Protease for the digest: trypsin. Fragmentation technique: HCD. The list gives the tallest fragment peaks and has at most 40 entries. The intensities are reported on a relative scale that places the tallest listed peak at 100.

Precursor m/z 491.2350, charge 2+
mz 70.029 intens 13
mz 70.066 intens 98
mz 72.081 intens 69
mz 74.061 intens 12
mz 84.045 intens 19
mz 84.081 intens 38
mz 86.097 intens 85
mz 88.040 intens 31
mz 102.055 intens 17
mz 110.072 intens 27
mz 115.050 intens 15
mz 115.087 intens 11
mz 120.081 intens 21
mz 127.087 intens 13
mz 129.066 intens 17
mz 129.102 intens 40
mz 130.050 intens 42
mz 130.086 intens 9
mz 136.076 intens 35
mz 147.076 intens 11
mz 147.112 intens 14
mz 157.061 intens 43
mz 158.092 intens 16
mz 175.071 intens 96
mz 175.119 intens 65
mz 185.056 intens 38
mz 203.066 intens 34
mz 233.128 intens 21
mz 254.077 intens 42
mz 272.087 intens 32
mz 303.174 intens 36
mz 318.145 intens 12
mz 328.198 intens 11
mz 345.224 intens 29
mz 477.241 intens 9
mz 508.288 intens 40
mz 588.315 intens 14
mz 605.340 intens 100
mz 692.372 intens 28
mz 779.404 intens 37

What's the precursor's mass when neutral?
With 1.00728 as the proton mass, (m/z − 1.00728) × 2 = 980.455 Da.

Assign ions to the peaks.
- y1 +R, 175.119
- y3 +GL, 345.224
- y4 +Y, 508.288
- y5 +P, 605.340
- y5++, 303.174
- y6 +S, 692.372
- y7 +S, 779.404
- b2 +DS, 203.066
- y1-NH3, 158.092
- y3-NH3, 328.198
- y5-NH3, 588.315
- b2-H2O, 185.056
- b3-H2O, 272.087
- a1, 88.040
- a2, 175.071
- internal PYG, 318.145
- imm P, 70.066
- imm L/I, 86.097
- imm Y, 136.076

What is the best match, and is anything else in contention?
DSSSPYGLR
Match probability: 0.99
Not ruled out: none

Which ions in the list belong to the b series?
b2.

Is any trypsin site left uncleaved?
Count: 0.